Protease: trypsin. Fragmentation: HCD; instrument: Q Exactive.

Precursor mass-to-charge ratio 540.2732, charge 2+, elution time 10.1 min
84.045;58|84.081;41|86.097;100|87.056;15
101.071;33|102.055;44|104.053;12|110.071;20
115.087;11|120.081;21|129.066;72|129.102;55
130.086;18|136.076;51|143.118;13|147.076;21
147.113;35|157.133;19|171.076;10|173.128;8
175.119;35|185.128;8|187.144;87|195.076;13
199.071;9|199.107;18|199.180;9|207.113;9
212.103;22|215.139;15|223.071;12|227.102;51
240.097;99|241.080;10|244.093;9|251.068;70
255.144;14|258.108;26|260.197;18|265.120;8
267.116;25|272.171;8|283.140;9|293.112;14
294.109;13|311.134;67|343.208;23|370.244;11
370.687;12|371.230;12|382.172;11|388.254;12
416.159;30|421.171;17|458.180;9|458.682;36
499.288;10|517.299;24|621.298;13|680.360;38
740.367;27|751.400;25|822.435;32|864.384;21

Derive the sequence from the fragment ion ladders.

The neutral mass is 1078.532 Da for the 2+ precursor at m/z 540.2732.

We read the y series from the C-terminus, starting from water plus a proton (19.018):
y1 147.113: +128.095 = K
y2 260.197: +113.084 = L/I
y3 388.254: +128.057 = Q
y4 517.299: +129.045 = E
y5 680.360: +163.061 = Y
y6 751.400: +71.040 = A
y7 822.435: +71.035 = A
What remains between the final y ion and the whole peptide (MH+)? 257.10 = maybe A + W, or E + Q; order not shown

From these steps alone: [gap 257.10]AAYEQLK. L is written for L/I.

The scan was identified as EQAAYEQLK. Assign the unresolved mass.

EQ weighs 257.101, for the gap of 257.10.
Its calculated mass is 1078.529 Da, and the precursor gives 1078.532.

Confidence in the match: almost certain
Ions assigned: 84.045 is imm(E-H2O); 84.081 is imm(K-NH3); 86.097 is imm(L/I); 101.071 is imm(Q); 102.055 is a_1; 129.102 is y_1-H2O; 130.086 is y_1-NH3; 136.076 is imm(Y); 147.113 is y_1; 240.097 is b_2-H2O; 241.080 is b_2-NH3; 258.108 is b_2; 260.197 is y_2; 311.134 is b_3-H2O; 370.244 is y_3-H2O; 371.230 is y_3-NH3; 382.172 is b_4-H2O; 388.254 is y_3; 421.171 is int(YEQ); 499.288 is y_4-H2O; 517.299 is y_4; 680.360 is y_5; 751.400 is y_6; 822.435 is y_7